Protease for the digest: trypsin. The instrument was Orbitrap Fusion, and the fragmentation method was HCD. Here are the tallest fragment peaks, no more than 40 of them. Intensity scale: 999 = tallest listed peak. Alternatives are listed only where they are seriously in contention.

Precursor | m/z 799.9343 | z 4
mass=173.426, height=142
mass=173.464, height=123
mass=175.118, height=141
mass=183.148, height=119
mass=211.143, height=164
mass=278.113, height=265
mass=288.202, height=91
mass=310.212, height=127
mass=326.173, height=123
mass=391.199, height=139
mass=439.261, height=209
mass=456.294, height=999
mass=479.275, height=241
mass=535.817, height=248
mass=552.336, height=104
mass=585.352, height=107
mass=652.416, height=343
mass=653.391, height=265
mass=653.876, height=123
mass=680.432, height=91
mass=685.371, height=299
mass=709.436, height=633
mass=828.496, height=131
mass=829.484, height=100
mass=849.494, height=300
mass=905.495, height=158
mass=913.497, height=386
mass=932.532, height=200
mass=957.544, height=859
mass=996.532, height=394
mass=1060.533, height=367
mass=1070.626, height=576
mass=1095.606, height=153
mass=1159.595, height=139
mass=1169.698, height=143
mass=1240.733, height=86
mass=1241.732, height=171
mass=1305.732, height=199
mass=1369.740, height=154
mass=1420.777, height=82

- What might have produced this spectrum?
  YNLKPLVEIVATGTGGVDPLVM(ox)GM(ox)GPVPAIR (0.99)

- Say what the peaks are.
  y4 (456.294); b8 (957.544); y7 (709.436); b9 (1070.626); y10-CH4SO (996.532); y9 (913.497); y10 (1060.533); y6 (652.416); y9-CH4SO (849.494); y13^2 (685.371); b2 (278.113); b9^2 (535.817); b8^2 (479.275); y13-CH4SO (1305.732); int PL (211.143); b18-H2O^2 (905.495); y13 (1369.740); y11-CH4SO (1095.606); b10 (1169.698); y1 (175.118); y11 (1159.595); b3 (391.199); b7 (828.496); int PLV (310.212); int DPL (326.173); int PL-CO (183.148); b10^2 (585.352); y2 (288.202); b11 (1240.733)

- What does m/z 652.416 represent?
  Assignment for m/z 652.416: y6, i.e. the last 6 residues (PVPAIR), charge 1+.